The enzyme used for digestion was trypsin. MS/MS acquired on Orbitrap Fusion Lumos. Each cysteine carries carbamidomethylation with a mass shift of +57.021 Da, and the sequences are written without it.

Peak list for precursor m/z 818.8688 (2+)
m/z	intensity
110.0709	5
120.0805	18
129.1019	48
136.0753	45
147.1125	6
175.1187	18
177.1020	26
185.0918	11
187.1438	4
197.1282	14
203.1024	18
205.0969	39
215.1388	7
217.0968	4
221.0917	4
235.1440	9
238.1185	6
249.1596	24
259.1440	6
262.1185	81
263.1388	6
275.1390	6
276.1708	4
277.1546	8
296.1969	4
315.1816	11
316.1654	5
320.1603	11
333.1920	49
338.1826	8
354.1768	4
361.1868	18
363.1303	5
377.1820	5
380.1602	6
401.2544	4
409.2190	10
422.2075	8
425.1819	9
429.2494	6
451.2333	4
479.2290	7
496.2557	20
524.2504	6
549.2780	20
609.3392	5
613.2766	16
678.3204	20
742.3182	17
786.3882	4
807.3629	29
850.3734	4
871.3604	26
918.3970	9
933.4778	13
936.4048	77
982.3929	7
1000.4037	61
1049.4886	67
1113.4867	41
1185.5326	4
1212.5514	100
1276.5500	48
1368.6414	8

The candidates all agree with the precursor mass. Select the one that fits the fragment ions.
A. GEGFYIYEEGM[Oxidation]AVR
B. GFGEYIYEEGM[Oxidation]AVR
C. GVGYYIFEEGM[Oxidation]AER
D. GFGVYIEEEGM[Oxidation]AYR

D. Count of matched b and y ions: 4 for A, 6 for B, 2 for C and 13 for D.

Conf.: 99%
Ion assignments:
- y1, 175.1187
- y2, 338.1826
- y3, 409.2190
- y5, 613.2766
- y6, 742.3182
- y7, 871.3604
- y8, 1000.4037
- y9, 1113.4867
- y10, 1276.5500
- b2, 205.0969
- b3, 262.1185
- b4, 361.1868
- b5, 524.2504
- y5-64, 549.2780
- y6-64, 678.3204
- y7-64, 807.3629
- y8-64, 936.4048
- y8-18, 982.3929
- y9-64, 1049.4886
- y10-64, 1212.5514
- y12-64, 1368.6414
- a2, 177.1020
- a4, 333.1920
- a5, 496.2557
- internal VY-28, 235.1440
- internal YI-28, 249.1596
- internal VY, 263.1388
- internal YI, 277.1546
- internal GVY, 320.1603
- imm(F), 120.0805
- imm(Y), 136.0753